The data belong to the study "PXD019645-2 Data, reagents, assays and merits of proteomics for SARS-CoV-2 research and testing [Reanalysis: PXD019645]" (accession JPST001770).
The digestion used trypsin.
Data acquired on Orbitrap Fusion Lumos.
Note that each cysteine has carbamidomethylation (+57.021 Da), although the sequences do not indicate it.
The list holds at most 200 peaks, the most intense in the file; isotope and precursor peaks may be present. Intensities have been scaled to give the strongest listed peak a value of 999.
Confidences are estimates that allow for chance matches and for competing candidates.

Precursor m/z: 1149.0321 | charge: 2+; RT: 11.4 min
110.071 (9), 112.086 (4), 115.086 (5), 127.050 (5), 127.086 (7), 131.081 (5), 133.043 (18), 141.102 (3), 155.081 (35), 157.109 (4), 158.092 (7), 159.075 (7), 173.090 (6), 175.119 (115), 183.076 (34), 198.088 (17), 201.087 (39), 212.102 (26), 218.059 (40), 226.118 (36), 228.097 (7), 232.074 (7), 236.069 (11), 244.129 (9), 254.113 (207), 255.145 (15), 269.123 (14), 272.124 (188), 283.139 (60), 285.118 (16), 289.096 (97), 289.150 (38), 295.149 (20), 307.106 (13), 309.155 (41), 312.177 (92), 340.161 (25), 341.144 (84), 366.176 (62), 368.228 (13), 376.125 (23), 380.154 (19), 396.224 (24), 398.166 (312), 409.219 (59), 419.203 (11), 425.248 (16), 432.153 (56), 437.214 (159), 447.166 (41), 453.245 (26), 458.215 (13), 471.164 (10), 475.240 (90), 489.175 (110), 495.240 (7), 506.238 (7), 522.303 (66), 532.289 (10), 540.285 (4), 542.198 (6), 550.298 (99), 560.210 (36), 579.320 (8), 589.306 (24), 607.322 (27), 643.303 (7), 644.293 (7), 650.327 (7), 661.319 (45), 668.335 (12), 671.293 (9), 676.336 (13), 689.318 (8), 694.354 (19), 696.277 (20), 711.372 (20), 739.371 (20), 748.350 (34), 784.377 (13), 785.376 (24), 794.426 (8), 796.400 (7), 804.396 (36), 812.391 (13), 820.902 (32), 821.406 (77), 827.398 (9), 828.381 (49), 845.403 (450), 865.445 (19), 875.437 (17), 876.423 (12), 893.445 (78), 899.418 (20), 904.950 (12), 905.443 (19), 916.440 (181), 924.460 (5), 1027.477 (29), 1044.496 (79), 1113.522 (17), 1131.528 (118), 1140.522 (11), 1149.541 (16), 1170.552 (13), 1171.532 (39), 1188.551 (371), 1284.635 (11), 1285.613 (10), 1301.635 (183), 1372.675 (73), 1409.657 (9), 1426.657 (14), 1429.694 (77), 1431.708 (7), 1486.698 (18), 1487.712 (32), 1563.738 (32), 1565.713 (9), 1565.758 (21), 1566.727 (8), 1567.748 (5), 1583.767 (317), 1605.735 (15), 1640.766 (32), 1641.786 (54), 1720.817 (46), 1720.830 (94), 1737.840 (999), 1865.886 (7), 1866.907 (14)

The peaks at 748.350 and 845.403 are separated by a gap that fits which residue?
The match is proline (P): gap 97.053, residue mass 97.053.

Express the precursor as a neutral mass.
From (m/z − 1.00728) × 2 we get 2296.050 Da.

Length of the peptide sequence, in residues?
Residue count: 23.

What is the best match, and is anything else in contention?
(ac)-ASACGAPGPGGALGSQAPSWYHR, 99%

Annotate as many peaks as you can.
110.071 → imm H
112.086 → imm R-NH3
127.086 → int(PG-CO)
131.081 → int(SA-CO)
133.043 → imm C(cam)
155.081 → int(PG)
157.109 → y1-H2O
158.092 → y1-NH3
159.075 → int(SA)
173.090 → a2
175.119 → y1
183.076 → b2-H2O
201.087 → b2
212.102 → int(GPG)
218.059 → int(CG)
226.118 → int(GAP)
232.074 → int(AC)
244.129 → a3
254.113 → b3-H2O
269.123 → int(GPGG)
272.124 → b3
283.139 → int(GAPG)
289.096 → int(ACG)
295.149 → y2-NH3
309.155 → int(PGPG)
312.177 → y2
366.176 → int(PGPGG)
376.125 → int(SACG)
396.224 → int(PGGAL)
432.153 → b4
437.214 → int(PGPGGA)
453.245 → int(PGGALG)
458.215 → y3-NH3
471.164 → b5-H2O
475.240 → y3
489.175 → b5
542.198 → b6-H2O
560.210 → b6
644.293 → y4-NH3
661.319 → y4
671.293 → int(PSWYH)
696.277 → b8-H2O
748.350 → y5
812.391 → y16-NH3++
820.902 → y16++
827.398 → y6-H2O
828.381 → y6-NH3
845.403 → y6
899.418 → y7-NH3
904.950 → y18++
916.440 → y7
1027.477 → y8-NH3
1044.496 → y8
1113.522 → y9-H2O
1131.528 → y9
1140.522 → precursor-NH3++
1170.552 → y10-H2O
1171.532 → y10-NH3
1188.551 → y10
1301.635 → y11
1372.675 → y12
1429.694 → y13
1565.758 → y15-H2O
1583.767 → y15
1720.817 → y17-NH3
1737.840 → y17
1865.886 → y19

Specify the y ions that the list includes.
y1, y2, y3, y4, y5, y6, y7, y8, y9, y10, y11, y12, y13, y15, y16, y17, y18 and y19.

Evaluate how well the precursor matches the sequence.
Compared with the calculated m/z (1149.0295), the error amounts to +2.3 ppm.